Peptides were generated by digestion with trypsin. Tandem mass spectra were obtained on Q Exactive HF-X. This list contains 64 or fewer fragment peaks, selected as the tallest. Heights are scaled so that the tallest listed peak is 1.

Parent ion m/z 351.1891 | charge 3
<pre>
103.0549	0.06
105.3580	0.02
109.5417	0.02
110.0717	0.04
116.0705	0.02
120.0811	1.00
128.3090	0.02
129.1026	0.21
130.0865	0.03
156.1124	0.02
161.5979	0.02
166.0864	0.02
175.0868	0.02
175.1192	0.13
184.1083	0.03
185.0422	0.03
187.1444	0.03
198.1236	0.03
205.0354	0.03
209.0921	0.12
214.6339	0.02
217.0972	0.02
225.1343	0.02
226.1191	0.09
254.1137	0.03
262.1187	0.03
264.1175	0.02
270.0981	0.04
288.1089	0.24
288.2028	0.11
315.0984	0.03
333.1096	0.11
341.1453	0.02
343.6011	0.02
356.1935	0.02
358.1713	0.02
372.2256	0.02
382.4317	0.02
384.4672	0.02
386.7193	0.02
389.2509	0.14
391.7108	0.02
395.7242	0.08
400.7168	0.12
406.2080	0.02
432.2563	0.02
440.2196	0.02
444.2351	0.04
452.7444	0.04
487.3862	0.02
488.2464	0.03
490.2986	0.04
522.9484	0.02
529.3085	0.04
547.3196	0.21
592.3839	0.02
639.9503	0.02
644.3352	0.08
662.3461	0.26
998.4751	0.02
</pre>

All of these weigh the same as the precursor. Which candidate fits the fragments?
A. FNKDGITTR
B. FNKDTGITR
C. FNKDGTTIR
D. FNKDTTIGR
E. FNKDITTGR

C, that is, FNKDGTTIR.

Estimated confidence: 0.99
Interpreted peaks: 175.12 y1, 288.20 y2, 389.25 y3, 490.30 y4, 547.32 y5, 662.35 y6, 395.72 y7 2+, 452.74 y8 2+, 262.12 b2, 372.23 y3-NH3, 529.31 y5-H2O, 644.34 y6-H2O, 386.72 y7-H2O 2+, 444.24 y8-NH3 2+, 358.17 int(NKD), 120.08 immonium F